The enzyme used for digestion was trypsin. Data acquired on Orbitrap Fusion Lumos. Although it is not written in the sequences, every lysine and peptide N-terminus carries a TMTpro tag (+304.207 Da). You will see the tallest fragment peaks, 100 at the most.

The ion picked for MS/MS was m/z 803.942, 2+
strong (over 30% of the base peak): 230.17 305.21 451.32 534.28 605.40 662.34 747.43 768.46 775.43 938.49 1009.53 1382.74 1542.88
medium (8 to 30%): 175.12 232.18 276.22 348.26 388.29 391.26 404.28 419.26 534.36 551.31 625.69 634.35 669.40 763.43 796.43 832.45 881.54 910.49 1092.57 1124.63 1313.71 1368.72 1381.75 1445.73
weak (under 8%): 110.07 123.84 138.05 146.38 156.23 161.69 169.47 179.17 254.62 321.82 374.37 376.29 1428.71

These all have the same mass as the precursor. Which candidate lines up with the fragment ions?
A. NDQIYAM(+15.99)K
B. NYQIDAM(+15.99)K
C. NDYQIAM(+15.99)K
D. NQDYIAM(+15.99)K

A fits best.

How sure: 99%
Assignments: b3 = 662.34, b2 = 534.28, b4 = 775.43, b5 = 938.49, y4-CH4SO = 768.46, tag ion = 305.21, y1 = 451.32, b6 = 1009.53, a4 = 747.43, y3-CH4SO = 605.40, a5 = 910.49, y2-CH4SO = 534.36, b1 = 419.26, a3 = 634.35, y4 = 832.45, b7-CH4SO = 1092.57, y5-CH4SO = 881.54, y3 = 669.40, a1 = 391.26, y7-CH4SO = 1124.63